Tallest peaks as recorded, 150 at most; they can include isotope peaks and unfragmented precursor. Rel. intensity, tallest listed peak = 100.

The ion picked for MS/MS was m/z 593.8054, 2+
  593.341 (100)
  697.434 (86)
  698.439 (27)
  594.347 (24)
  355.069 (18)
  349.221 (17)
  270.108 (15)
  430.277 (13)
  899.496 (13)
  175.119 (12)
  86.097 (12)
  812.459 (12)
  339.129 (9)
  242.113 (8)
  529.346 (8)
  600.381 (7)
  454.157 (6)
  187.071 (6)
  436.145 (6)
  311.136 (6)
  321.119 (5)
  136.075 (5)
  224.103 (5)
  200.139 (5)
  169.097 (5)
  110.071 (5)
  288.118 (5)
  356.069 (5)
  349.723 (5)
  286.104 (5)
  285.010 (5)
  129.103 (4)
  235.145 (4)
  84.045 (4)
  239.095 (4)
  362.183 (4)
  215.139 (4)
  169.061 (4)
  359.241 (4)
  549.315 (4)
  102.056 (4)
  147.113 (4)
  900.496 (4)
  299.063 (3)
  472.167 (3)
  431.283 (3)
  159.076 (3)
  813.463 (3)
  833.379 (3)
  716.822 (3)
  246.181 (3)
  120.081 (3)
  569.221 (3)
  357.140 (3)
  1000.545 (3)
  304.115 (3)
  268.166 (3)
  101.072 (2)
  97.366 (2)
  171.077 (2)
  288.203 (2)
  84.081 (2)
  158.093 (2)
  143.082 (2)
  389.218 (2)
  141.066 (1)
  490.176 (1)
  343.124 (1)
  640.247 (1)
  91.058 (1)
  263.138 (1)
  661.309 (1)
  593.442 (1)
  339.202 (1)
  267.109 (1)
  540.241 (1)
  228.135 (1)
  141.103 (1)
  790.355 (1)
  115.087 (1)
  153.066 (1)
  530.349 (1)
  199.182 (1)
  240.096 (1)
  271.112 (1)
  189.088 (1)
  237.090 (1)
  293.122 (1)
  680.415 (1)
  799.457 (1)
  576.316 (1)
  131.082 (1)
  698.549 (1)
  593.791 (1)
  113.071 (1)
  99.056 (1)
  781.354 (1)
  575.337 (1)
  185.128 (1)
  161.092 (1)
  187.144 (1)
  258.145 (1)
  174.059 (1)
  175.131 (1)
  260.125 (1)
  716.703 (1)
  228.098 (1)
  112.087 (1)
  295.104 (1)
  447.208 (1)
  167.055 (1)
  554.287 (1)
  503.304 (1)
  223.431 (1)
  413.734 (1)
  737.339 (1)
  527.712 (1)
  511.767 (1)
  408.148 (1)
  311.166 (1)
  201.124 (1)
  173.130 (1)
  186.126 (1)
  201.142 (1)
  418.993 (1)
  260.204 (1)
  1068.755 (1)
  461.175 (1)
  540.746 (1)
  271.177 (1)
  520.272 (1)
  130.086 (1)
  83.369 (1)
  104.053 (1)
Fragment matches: imm E-H2O = 84.045; imm L/I = 86.097; a1 = 102.056; imm R-NH3 = 112.087; internal AA-CO = 115.087; internal PA-CO = 141.103; internal AA = 143.082; y1-NH3 = 158.093; a2 = 159.076; internal TS-CO = 161.092; b2-H2O = 169.061; internal PA = 169.097; internal TS-H2O = 171.077; y1 = 175.119; internal AL = 185.128; b2 = 187.071; internal TS = 189.088; a3 = 260.125; internal PAV = 268.166; b3-H2O = 270.108; b3-H2O M+1 = 271.112; y2-NH3 = 271.177; internal TSD-H2O = 286.104; b3 = 288.118; y2 = 288.203; internal TSD = 304.115; internal PAVA = 339.202; y7^2 = 349.221; y7^2 M+1 = 349.723; b4-H2O = 357.140; y3 = 359.241; y4 = 430.277; y4 M+1 = 431.283; b5-H2O = 472.167; b5 = 490.176; y5 = 529.346; y5 M+1 = 530.349; b6-H2O = 569.221; y6 = 600.381; y7-NH3 = 680.415; y7 = 697.434; y7 M+1 = 698.439; y8 = 812.459; y8 M+1 = 813.463; y9 = 899.496; y9 M+1 = 900.496; y10 = 1000.545
Best candidate: EGTSDPAVAALR - 0.99
Modified residues: none
Formula: C49H83N15O19
Monoisotopic mass: 1185.5990 Da
Error: -2.3 ppm
Share of listed intensity explained: 50%
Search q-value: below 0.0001
Protein's organism: Paracoccus denitrificans
Order not fixed by the main ion series: E1-G2

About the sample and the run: Species of origin: Paracoccus denitrificans SD1. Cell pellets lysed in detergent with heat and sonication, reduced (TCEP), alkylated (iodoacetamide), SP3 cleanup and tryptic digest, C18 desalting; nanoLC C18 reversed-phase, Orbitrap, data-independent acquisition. The digestion used trypsin. These are HCD spectra acquired on Orbitrap Exploris 480.